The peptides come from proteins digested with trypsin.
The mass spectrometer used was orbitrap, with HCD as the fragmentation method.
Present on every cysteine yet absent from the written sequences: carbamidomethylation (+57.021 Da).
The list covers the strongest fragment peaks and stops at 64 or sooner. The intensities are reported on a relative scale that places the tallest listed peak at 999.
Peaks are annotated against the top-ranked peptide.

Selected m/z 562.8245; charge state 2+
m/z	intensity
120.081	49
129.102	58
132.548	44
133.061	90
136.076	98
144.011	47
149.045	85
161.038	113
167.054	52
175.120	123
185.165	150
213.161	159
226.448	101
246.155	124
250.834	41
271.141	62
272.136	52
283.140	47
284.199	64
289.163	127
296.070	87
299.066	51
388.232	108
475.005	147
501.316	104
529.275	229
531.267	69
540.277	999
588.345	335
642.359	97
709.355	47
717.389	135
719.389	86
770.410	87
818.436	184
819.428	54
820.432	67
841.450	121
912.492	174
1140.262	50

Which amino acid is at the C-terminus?
Arginine, written R.

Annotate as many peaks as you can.
y1 +R (175.120), y2 +A (246.155), y5 +PAD (529.275), y6 +L (642.359), y7 +Q (770.410), y8 +A (841.450), y9 +A (912.492), b2 +VL (213.161), b3 +A (284.199), a2 (185.165), int(AAQ) (271.141)

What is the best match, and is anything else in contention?
#1 VLAAQLPADAR | 99%

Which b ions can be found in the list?
b2 and b3.

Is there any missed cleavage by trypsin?
None.

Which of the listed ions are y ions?
y1, y2, y5, y6, y7, y8 and y9.

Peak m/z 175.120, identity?
The m/z 175.120 peak is y1, meaning the last residue (R), charge 1+.